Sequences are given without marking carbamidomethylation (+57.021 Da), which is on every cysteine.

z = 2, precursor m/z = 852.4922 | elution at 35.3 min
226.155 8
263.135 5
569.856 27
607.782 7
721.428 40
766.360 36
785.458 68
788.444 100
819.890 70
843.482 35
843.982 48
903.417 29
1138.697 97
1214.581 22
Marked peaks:
785.458 y7
1138.697 y10
569.856 y10(2+)
721.428 y13(2+)
263.135 b2
843.482 precursor-H2O(2+)
843.982 precursor-NH3(2+)
226.155 int(PK)
Possible peptides:
1. VYTTTPKKPNSALRK, probability 60%

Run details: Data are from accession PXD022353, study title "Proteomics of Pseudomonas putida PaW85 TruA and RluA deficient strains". The sample comes from Pseudomonas putida KT2440. The sample: strain: PaW85 (KT2440 isogenic); material: whole cells; genotype: wild type; medium: M9 glucose + casamino acids; time: mid-log phase. Proteolysis: trypsin. Spectra were acquired on LTQ Orbitrap XL.